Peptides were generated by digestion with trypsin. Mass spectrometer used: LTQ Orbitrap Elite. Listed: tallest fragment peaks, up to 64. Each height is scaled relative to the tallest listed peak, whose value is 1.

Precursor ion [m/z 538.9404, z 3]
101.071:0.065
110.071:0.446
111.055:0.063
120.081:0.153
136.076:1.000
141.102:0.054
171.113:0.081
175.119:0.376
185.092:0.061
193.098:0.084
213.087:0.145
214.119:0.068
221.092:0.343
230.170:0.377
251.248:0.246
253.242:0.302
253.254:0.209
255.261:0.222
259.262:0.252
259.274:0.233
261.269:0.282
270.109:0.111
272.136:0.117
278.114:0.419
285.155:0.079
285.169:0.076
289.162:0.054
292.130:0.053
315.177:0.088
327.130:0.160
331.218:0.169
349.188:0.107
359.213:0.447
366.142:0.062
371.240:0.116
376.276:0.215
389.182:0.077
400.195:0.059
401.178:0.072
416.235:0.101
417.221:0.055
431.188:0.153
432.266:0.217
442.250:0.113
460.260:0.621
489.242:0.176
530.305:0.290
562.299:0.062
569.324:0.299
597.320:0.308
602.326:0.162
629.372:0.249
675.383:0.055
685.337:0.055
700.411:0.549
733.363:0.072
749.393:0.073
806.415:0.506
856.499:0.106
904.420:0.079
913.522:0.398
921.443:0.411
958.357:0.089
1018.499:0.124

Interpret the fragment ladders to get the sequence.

Precursor neutral mass is 1613.799 Da (m/z 538.9404, charge state 3+).

y series, C-terminal end first, starting from the mass of water plus a proton (19.018):
y1 175.119: +156.101 = R
y 489.242: +314.123 = a gap (could be Q + W, in either order)
y 602.326: +113.084 = L/I
y 749.393: +147.067 = F
y 806.415: +57.022 = G
y 921.443: +115.028 = maybe D
y 1018.499: +97.056 = P
What is left from the last y ion to MH+: 596.31 = a gap, not read here

b series from the N-terminal end, starting value H+ (1.007):
b1 359.213: +358.206 = E with the terminal +229.16
b2 460.260: +101.047 = T
b3 597.320: +137.060 = H

Putting the steps together: [TMT6plex]-ETHP<115.028>GFL<314.123>R. This is not a full sequence. Read L as L or I.

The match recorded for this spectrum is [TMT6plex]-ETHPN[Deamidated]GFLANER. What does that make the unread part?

Gap 115.028 -> N[Deamidated] (115.027)
Gap 314.123 -> ANE (314.123)
Calculated mass 1613.800 Da; observed 1613.799 Da.

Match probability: 95%
Marked peaks: 110.071 (immonium H) | 120.081 (immonium F) | 175.119 (y1) | 230.170 (tag ion) | 270.109 (int(PN[Deamidated]G)) | 331.218 (a1) | 359.213 (b1) | 400.195 (y3-H2O) | 401.178 (y3-NH3) | 432.266 (a2) | 442.250 (b2-H2O) | 460.260 (b2) | 489.242 (y4) | 569.324 (a3) | 597.320 (b3) | 602.326 (y5) | 749.393 (y6) | 806.415 (y7) | 904.420 (y8-NH3) | 921.443 (y8) | 1018.499 (y9)